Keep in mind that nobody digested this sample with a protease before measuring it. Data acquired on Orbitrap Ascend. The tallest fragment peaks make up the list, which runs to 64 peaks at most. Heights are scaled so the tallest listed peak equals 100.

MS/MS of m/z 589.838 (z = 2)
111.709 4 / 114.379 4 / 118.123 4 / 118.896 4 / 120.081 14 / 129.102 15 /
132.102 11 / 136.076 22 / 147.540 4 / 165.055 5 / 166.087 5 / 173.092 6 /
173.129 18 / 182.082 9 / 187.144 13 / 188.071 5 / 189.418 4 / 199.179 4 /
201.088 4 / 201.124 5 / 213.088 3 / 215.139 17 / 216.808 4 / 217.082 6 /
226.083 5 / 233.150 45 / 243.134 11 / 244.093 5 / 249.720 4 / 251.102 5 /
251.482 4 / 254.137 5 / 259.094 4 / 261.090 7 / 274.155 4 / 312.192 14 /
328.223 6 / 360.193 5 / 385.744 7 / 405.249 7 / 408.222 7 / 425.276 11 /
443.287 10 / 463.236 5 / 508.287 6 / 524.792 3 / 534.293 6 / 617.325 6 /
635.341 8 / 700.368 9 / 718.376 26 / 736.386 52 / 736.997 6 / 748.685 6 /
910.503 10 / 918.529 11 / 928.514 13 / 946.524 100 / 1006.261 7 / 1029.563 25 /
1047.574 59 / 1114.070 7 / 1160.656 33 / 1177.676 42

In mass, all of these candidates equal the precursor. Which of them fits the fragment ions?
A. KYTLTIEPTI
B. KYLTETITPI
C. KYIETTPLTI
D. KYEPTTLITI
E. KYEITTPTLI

Candidate C.

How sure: 99%
Annotated peaks: 132.102: y1 | 136.076: Y immonium | 215.139: y2-18 | 233.150: y2 | 243.134: int IE | 274.155: b2-18 | 312.192: int TPL | 328.223: y3-18 | 405.249: b3 | 408.222: b7-18^2+ | 425.276: y4-18 | 443.287: y4 | 534.293: b4 | 617.325: b5-18 | 635.341: b5 | 718.376: b6-18 | 736.386: b6 | 918.529: a8 | 928.514: b8-18 | 946.524: b8 | 1029.563: b9-18 | 1047.574: b9